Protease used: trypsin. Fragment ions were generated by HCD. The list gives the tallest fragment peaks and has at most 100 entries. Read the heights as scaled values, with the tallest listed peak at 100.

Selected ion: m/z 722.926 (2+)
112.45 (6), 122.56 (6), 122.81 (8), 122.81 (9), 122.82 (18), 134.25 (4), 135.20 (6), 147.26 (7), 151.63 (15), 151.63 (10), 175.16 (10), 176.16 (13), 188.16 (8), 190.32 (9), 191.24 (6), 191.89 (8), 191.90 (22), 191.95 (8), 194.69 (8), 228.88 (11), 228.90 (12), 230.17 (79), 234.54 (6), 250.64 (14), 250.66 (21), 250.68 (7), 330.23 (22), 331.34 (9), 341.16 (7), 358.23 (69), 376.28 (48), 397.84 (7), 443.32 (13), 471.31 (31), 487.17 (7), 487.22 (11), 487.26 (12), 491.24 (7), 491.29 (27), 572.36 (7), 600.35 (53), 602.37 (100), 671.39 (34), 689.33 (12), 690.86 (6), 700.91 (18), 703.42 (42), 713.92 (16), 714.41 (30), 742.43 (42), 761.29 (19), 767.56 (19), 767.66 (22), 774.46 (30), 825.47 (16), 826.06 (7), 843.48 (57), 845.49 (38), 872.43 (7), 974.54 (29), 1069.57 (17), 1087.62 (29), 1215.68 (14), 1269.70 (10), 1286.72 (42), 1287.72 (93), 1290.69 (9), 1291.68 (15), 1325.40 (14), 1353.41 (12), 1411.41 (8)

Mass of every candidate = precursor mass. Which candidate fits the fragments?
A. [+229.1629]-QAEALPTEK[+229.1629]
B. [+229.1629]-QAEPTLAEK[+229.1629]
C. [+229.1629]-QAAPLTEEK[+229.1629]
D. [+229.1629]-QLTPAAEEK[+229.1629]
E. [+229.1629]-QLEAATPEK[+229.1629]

[+229.1629]-QLEAATPEK[+229.1629], labeled E. Match counts for b and y ions: 6 for A, 4 for B, 4 for C, 7 for D and 14 for E.

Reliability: 99%
Annotation:
ion	m/z
y1	376.28
y3	602.37
y4	703.42
y5	774.46
y6	845.49
y7	974.54
y8	1087.62
b1	358.23
b2	471.31
b3	600.35
b4	671.39
b5	742.43
b6	843.48
b8	1069.57
b6-H2O	825.47
a1	330.23
a2	443.32
a3	572.36
prec-H2O 2+	713.92
prec-NH3 2+	714.41
cleaved tag	230.17